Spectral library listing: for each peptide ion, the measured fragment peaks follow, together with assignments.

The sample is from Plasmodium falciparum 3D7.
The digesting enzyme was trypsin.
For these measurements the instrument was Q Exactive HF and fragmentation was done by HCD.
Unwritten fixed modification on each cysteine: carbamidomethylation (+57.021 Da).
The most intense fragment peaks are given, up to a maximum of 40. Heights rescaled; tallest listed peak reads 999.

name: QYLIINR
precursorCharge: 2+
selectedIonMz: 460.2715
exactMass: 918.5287
peak_list:
  70.066: 246
  72.081: 162
  74.060: 47
  83.061: 58
  84.045: 91  # Q-NH3 immonium
  84.081: 226
  86.097: 999  # L/I immonium
  101.071: 67  # a1
  102.055: 37
  110.072: 113
  112.087: 61  # R-NH3 immonium
  115.087: 34
  120.080: 110
  129.102: 219
  130.086: 64
  136.076: 255  # Y immonium
  147.112: 102
  158.092: 59  # y1-NH3
  175.119: 236  # y1
  199.179: 76  # LI-CO internal
  220.801: 207
  227.175: 36  # LI internal
  246.123: 297
  247.106: 141
  264.134: 96  # a2
  272.135: 93  # y2-NH3
  274.118: 131  # b2-H2O
  289.161: 86  # y2
  292.128: 37  # b2
  385.218: 47  # y3-NH3
  387.201: 59  # b3-H2O
  388.183: 36  # b3-NH3
  402.245: 329  # y3
  441.828: 40
  451.266: 91  # precursor-H2O^2
  478.847: 99
  515.330: 243  # y4
  628.413: 299  # y5
  629.407: 104
  791.474: 38  # y6
Est. probability: 0.99

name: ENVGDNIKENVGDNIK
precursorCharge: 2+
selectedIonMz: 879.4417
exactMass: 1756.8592
peak_list:
  129.102: 427  # y1-H2O
  130.086: 270  # y1-NH3
  136.075: 151
  147.113: 425  # y1
  175.119: 180
  199.071: 127
  200.140: 150
  216.097: 158  # a2
  220.439: 999
  226.082: 574  # b2-H2O
  230.077: 117  # DN internal
  244.092: 917  # b2
  260.197: 160  # y2
  272.123: 126  # VGD internal
  287.098: 247  # GDN internal
  297.155: 247
  325.149: 181  # b3-H2O
  343.161: 113  # b3
  372.185: 159  # a4
  374.239: 197  # y3
  386.167: 138  # NVGD internal
  400.183: 191  # b4
  546.284: 360  # y5
  612.230: 124  # b6-NH3
  643.305: 116
  645.356: 222  # y6
  724.323: 136  # b7-H2O
  725.308: 114  # b7-NH3
  742.349: 189  # b7
  759.396: 286  # y7
  870.436: 542  # b8
  870.921: 157  # precursor-NH3^2
  888.444: 389  # y8
  981.480: 126  # b9-H2O
  1016.540: 515  # y9
  1129.612: 222  # y10
  1139.491: 116
  1384.626: 112  # b13
  1415.712: 331  # y13
  1498.648: 130  # b14
Est. probability: 0.99

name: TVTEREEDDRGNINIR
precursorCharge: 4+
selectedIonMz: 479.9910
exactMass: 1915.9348
peak_list:
  136.076: 41
  141.066: 30
  143.118: 32
  147.113: 66
  155.117: 36
  158.092: 32  # y1-NH3
  173.129: 999  # a2
  175.119: 236  # y1
  200.139: 42
  201.124: 106  # b2
  203.103: 51
  217.118: 35
  220.236: 49
  220.262: 344
  251.151: 31
  288.205: 31  # y2
  402.247: 75  # y3
  421.753: 200  # y7^2
  470.757: 36  # y8-NH3^2
  472.282: 29
  515.331: 45  # y4
  558.610: 54
  572.948: 290  # y14^3
  605.968: 52  # y15^3
  617.292: 31
  629.375: 35  # y5
  630.349: 31
  645.276: 31
  665.818: 44  # y11^2
  670.331: 30
  686.398: 122  # y6
  688.318: 29
  708.362: 60
  715.318: 42
  715.822: 42
  716.300: 33
  735.368: 36
  760.311: 304
  859.381: 61
  875.340: 46
Est. probability: 0.99

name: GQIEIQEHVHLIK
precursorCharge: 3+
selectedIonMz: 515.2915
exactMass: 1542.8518
peak_list:
  110.072: 444  # H immonium
  120.081: 210
  124.039: 120
  129.066: 457
  129.102: 591  # y1-H2O
  130.086: 451  # y1-NH3
  131.118: 91
  136.075: 265
  141.066: 195
  147.113: 586  # y1
  152.034: 328
  158.092: 112  # a2
  169.060: 664  # b2-NH3
  175.119: 161
  186.087: 999  # b2
  197.128: 391
  215.139: 559  # IE-CO internal
  220.789: 240
  225.122: 125  # IE-H2O internal
  242.149: 126  # QI internal
  243.133: 496  # IE internal
  251.150: 161  # HL internal
  254.149: 161
  260.196: 267  # y2
  373.283: 104  # y3
  450.835: 100
  468.843: 90
  493.759: 177
  510.339: 278  # y4
  558.827: 91  # y9^2
  609.404: 110  # y5
  614.354: 96
  616.317: 96
  744.374: 144
  746.471: 129  # y6
  857.463: 117
  873.420: 93
  875.509: 183  # y7
  986.520: 236
  1003.568: 91  # y8
Est. probability: 0.99

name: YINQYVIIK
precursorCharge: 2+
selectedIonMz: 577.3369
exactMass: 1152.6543
peak_list:
  84.045: 37  # Q-NH3 immonium
  84.081: 154  # K-NH3 immonium
  86.097: 609  # L/I immonium
  87.056: 29  # N immonium
  91.055: 47
  101.071: 27  # Q immonium
  110.071: 75
  119.049: 32
  120.081: 62
  129.102: 182  # y1-H2O
  130.086: 101  # y1-NH3
  132.077: 32
  136.076: 999  # Y immonium
  147.113: 177  # y1
  175.119: 48
  199.180: 28
  213.088: 25
  226.081: 32
  243.109: 169  # NQ internal
  249.160: 574  # a2
  260.197: 97  # y2
  263.140: 44  # YV internal
  277.155: 76  # b2
  292.128: 27  # QY internal
  373.281: 82  # y3
  376.224: 45  # YVI internal
  389.146: 34
  391.200: 38  # b3
  406.171: 225  # NQY internal
  472.350: 52  # y4
  488.215: 52
  505.240: 164  # NQYV internal
  519.256: 34  # b4
  601.295: 29
  618.325: 54
  635.407: 53  # y5
  748.337: 29
  860.491: 31  # y7-NH3
  877.520: 120  # y7
  990.585: 29
Est. probability: 0.99

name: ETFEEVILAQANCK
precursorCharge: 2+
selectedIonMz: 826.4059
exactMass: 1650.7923
peak_list:
  120.081: 890  # F immonium
  125.303: 168
  128.049: 189
  159.092: 272
  183.148: 191
  213.087: 535  # b2-H2O
  231.097: 204  # b2
  259.092: 382  # EE internal
  277.118: 521  # FE internal
  302.619: 604
  305.875: 189
  307.144: 374  # y2
  358.165: 192
  360.156: 360  # b3-H2O
  378.169: 230  # b3
  406.159: 263  # FEE internal
  421.184: 476  # y3
  489.197: 291  # b4-H2O
  492.221: 518  # y4
  603.252: 509  # y5-NH3
  618.237: 219  # b5-H2O
  691.317: 654  # y6
  717.300: 251  # b6-H2O
  751.552: 660
  804.385: 999
  917.497: 711  # y8
  1016.560: 272  # y9
  1161.075: 230
Est. probability: 0.99